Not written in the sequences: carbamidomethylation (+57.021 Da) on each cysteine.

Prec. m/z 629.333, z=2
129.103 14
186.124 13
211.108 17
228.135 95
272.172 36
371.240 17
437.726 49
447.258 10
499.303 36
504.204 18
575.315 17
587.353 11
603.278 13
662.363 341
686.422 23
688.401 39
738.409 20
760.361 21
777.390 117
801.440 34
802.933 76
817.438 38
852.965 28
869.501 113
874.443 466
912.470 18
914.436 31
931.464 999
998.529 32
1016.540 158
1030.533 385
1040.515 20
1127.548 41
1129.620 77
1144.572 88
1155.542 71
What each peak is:
211.108  b2-NH3
228.135  b2
272.172  y2
371.240  y3
437.726  y7++
499.303  y4
603.278  internal-PDYQV
662.363  y5
760.361  y6-NH3
777.390  y6
874.443  y7
914.436  y8-NH3
931.464  y8
1030.533  y9
1127.548  y10-NH3
1144.572  y10
Proposed peptide: INVGPDYQVPR - high
PTMs: none | Chemical formula: C56H88N16O17 | Cleavages seen: 9 of 10 | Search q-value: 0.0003 | Species: Toxoplasma gondii | Measured neutral mass: 1256.651 Da

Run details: Species listed for the study: Toxoplasma gondii RH and Toxoplasma gondii PRU. Sample conditions: genotype: HA-Flag-tagged MORC, ku80 knockout; material: parasite cell extract, affinity purified eluate gel band; treatment: anti-FLAG pull-down of MORC. Protein digestion was performed with trypsin.